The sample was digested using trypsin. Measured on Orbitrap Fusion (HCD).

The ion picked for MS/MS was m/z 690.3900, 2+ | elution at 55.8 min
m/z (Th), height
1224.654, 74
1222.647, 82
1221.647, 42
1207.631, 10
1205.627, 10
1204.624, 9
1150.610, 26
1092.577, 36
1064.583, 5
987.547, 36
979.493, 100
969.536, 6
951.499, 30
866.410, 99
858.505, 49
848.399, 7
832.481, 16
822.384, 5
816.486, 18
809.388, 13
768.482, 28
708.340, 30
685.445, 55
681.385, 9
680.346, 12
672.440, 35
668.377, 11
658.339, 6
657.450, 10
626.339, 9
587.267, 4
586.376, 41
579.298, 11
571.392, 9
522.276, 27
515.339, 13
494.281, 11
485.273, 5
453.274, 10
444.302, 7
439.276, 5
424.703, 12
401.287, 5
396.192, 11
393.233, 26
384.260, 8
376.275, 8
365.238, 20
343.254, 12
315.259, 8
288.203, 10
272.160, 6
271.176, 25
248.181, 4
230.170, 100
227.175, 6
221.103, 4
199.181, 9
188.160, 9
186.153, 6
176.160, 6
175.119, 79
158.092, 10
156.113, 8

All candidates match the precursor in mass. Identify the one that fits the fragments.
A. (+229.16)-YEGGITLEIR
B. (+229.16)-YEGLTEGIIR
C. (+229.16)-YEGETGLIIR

Choose C, (+229.16)-YEGETGLIIR.

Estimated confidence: near certain, 99%
Annotated peaks:
y1 +R	175.119
y2 +I	288.203
y3 +I	401.287
y5 +GL	571.392
y6 +T	672.440
y8 +GE	858.505
y9 +E	987.547
y9++	494.281
b1 +(+229.16)-Y	393.233
b2 +E	522.276
b3 +G	579.298
b4 +E	708.340
b5 +T	809.388
b6 +G	866.410
b7 +L	979.493
b8 +I	1092.577
y1-NH3	158.092
y2-NH3	271.176
y3-NH3	384.260
y9-H2O	969.536
y9-H2O++	485.273
b6-H2O	848.399
a1	365.238
a4	680.346
a7	951.499
a8	1064.583
p-H2O++	681.385
internal-LI-CO	199.181
internal-LI	227.175
internal-TGL	272.160
cleaved tag	230.170